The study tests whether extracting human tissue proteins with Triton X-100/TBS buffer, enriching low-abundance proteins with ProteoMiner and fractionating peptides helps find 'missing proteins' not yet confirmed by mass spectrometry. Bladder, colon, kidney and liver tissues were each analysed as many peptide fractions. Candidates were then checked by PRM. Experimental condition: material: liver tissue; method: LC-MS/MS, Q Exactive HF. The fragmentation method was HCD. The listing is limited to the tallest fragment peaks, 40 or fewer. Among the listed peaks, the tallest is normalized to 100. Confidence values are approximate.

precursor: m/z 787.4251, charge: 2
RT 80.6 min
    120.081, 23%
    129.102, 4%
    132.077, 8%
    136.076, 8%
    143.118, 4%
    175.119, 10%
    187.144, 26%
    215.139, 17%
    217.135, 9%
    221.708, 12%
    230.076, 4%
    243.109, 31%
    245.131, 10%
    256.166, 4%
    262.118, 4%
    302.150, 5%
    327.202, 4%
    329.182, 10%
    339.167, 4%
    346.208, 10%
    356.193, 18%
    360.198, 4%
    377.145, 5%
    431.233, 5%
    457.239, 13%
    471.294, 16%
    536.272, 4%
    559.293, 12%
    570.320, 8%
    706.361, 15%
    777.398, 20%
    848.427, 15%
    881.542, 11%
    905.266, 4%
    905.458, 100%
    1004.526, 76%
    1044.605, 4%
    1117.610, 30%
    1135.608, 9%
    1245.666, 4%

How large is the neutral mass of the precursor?
Applying (m/z − 1.00728) × 2 yields 1572.836 Da.

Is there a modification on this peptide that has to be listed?
No, none.

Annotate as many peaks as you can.
| m/z | ion |
|---|---|
| 175.119 | y1 |
| 360.198 | y3 |
| 431.233 | y4 |
| 559.293 | y6 |
| 706.361 | y7 |
| 777.398 | y8 |
| 848.427 | y9 |
| 905.458 | y10 |
| 1004.526 | y11 |
| 1117.610 | y12 |
| 1245.666 | y13 |
| 215.139 | b2 |
| 329.182 | b3 |
| 457.239 | b4 |
| 570.320 | b5 |
| 187.144 | a2 |
| 243.109 | int NQ |
| 356.193 | int LNQ |
| 120.081 | imm. F |

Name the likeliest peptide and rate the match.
{"TLNQLVGAAFGAAGQR": "almost certain"}

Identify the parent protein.
Methylmalonate-semialdehyde/malonate-semialdehyde dehydrogenase [acylating], mitochondrial (ALDH6A1, Q02252), residues 301 to 316.

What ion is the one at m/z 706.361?
m/z: 706.361 | Ion: y7 | Description: the last 7 residues (FGAAGQR), charge 1+

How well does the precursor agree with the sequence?
The calculated value is m/z 787.4259, and the resulting error is -1.0 ppm.

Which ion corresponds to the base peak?
m/z 905.458 represents y10, namely the last 10 residues (GAAFGAAGQR), charge 1+.